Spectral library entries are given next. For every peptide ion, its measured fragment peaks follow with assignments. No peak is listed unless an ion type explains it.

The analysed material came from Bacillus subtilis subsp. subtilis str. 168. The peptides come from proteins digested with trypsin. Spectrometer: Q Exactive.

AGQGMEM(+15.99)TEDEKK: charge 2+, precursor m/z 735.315
101.07  1000 "a2+"
129.07  521 "b2+"
129.10  810 "y1-H2O+"
130.09  247 "y1-NH3+"
147.11  512 "y1+"
186.09  365 "int. GQ"
229.13  128 "a3+"
243.11  137 "int. GQG"
257.12  362 "b3+"
275.21  567 "y2+"
314.15  335 "b4+"
386.24  136 "y3-H2O+"
404.25  347 "y3+"
519.28  280 "y4+"
648.32  203 "y5+"
699.79  105 "y12++"
749.37  417 "y6+"
832.40  115 "y7-CH4SO+"
896.40  159 "y7+"
961.45  191 "y8-CH4SO+"
1025.44  396 "y8+"
1149.51  518 "y10-CH4SO+"
1156.48  203 "y9+"
1213.51  928 "y10+"
1324.54  292 "y11-NH3+"
1469.62  697 "parent+"
Certainty: 95%

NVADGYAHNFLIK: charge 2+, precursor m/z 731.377
110.07  69 "imm. H"
120.08  84 "imm. F"
129.10  482 "y1-H2O+"
130.09  175 "y1-NH3+"
136.08  174 "imm. Y"
147.11  375 "y1+"
171.11  77 "int. VA"
186.12  1000 "a2+"
214.12  583 "b2+"
260.20  177 "y2+"
285.16  83 "b3+"
400.19  48 "b4+"
624.83  46 "y11++"
634.40  73 "y5+"
771.45  75 "y6+"
842.49  151 "y7+"
1062.58  83 "y9+"
1177.59  118 "y10+"
1248.63  372 "y11+"
Certainty: 99%